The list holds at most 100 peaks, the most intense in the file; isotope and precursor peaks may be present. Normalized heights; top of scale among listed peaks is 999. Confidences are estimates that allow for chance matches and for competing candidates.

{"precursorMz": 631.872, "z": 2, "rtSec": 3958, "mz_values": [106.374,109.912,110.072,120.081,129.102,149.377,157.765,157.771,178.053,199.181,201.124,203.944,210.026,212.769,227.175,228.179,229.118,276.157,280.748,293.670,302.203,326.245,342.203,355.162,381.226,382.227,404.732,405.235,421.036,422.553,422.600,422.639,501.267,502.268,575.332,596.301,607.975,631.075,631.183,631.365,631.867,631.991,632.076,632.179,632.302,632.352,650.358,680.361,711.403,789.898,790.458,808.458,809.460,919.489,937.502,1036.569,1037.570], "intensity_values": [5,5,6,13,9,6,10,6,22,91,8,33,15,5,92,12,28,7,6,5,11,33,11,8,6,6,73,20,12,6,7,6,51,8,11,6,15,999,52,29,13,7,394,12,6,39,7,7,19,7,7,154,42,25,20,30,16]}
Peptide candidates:
#1 LIVEPPLPQEK: confident
Formula: C59H99N13O17
Calculated monoisotopic mass: 1261.7282 Da
Intensity explained: 30%
Cleavages seen: 7 of 10
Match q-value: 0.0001
Species: Homo sapiens
Residues whose order the peaks leave open: P6-L7, P8-Q9, E10-K11
Peak assignments:
129.102 y1-H2O
199.181 a2
201.124 int. VE-CO
227.175 b2
228.179 b2 M+1
229.118 int. VE
276.157 y2
326.245 b3
342.203 int. IVE
355.162 int. PQE
404.732 y7^2
405.235 y7^2 M+1
501.267 y4
502.268 y4 M+1
575.332 y10^2
711.403 y6
808.458 y7
809.460 y7 M+1
919.489 y8-H2O
937.502 y8
1036.569 y9
1037.570 y9 M+1

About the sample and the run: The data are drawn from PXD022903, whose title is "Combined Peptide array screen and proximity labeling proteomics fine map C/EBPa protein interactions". Sampled organism(s): Homo sapiens. The sample: strain: NB4; material: cells; extract: neutravidin pulldown of biotinylated proteins; method: BioID, label-free DDA, Q Exactive HF-X. The digestion used trypsin. Fragmented using HCD.